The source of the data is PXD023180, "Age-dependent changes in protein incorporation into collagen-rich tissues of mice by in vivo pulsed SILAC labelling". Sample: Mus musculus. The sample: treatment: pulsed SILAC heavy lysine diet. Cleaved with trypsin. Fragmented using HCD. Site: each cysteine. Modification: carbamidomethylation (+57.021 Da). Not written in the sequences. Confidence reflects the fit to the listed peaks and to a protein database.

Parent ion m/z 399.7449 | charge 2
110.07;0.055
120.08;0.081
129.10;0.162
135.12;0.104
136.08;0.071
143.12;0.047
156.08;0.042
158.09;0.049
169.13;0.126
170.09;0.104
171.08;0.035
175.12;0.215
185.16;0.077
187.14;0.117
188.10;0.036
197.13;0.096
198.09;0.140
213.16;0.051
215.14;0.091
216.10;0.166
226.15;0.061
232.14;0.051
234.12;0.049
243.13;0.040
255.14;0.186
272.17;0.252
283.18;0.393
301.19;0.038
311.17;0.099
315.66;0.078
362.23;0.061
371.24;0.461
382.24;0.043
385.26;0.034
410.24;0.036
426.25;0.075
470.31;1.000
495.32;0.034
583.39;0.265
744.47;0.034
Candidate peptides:
1. GGTLVVPR, confident, 99%
Mods: none
Chemical formula: C35H63N11O10
Monoisotopic mass: 797.4759 Da
Error: -0.9 ppm
Share of listed intensity explained: 68%
Bonds covered: 5 of 7
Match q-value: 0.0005
Protein's organism: Mus musculus
Fragment ions: 175.12 is y(1)+, 272.17 is y(2)+, 371.24 is y(3)+, 470.31 is y(4)+, 583.39 is y(5)+, 216.10 is b(3)+, 158.09 is y(1)-NH3+, 255.14 is y(2)-NH3+, 362.23 is y(7)-H2O++, 198.09 is b(3)-H2O+, 311.17 is b(4)-H2O+, 410.24 is b(5)-H2O+, 188.10 is a(3)+, 169.13 is int VP-CO, 185.16 is int LV-CO, 187.14 is int TL-CO, 197.13 is int VP, 213.16 is int LV, 215.14 is int TL